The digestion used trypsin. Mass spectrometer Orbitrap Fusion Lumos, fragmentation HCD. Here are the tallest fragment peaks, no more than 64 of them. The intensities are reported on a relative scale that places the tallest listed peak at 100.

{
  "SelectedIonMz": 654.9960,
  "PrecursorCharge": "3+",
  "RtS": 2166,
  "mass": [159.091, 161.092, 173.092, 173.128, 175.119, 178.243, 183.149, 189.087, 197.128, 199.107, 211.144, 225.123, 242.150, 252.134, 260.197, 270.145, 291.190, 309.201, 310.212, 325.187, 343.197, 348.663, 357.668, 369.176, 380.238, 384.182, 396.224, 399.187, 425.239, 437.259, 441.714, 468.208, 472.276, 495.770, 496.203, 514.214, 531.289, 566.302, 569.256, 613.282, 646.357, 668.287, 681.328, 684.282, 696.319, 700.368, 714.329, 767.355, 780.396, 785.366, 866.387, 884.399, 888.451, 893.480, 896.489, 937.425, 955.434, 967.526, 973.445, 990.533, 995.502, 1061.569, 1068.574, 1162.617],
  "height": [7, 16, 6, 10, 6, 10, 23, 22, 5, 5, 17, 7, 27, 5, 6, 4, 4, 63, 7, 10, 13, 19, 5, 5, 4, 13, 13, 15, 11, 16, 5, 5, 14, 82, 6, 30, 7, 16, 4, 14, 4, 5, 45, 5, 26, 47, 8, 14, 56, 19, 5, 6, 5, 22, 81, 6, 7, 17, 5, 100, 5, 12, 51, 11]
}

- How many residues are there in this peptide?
  Peptide length = 20 residues.

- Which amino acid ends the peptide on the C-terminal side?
  Residue: lysine (K).

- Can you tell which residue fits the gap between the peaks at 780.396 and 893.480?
  A difference of 113.084 is observed; it matches leucine or isoleucine (L/I), residue mass 113.084.

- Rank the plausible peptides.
    STPTAEDVTAPLVDEGAPGK(+8.01) 0.99

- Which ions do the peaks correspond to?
  309.20 -> y3 | 380.24 -> y4 | 437.26 -> y5 | 566.30 -> y6 | 681.33 -> y7 | 780.40 -> y8 | 893.48 -> y9 | 990.53 -> y10 | 495.77 -> y10++ | 1061.57 -> y11 | 531.29 -> y11++ | 1162.62 -> y12 | 189.09 -> b2 | 973.45 -> b10 | 291.19 -> y3-H2O | 369.18 -> b4-H2O | 569.26 -> b6-H2O | 684.28 -> b7-H2O | 884.40 -> b9-H2O | 955.43 -> b10-H2O | 161.09 -> a2 | 173.09 -> internal-TA | 183.15 -> internal-PL-CO | 199.11 -> internal-TP | 211.14 -> internal-PL | 252.13 -> internal-PTA-H2O | 270.15 -> internal-PTA | 310.21 -> internal-PLV | 399.19 -> internal-PTAE | 425.24 -> internal-PLVD | 514.21 -> internal-PTAED | 613.28 -> internal-PTAEDV

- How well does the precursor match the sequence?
  We calculate m/z 654.9964, so the error is -0.6 ppm.

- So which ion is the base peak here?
  The ion at m/z 990.533 is y10, corresponding to the last 10 residues (PLVDEGAPGK), charge 1+.

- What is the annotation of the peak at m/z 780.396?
  That peak, m/z 780.396, is y8: the last 8 residues (VDEGAPGK), charge 1+.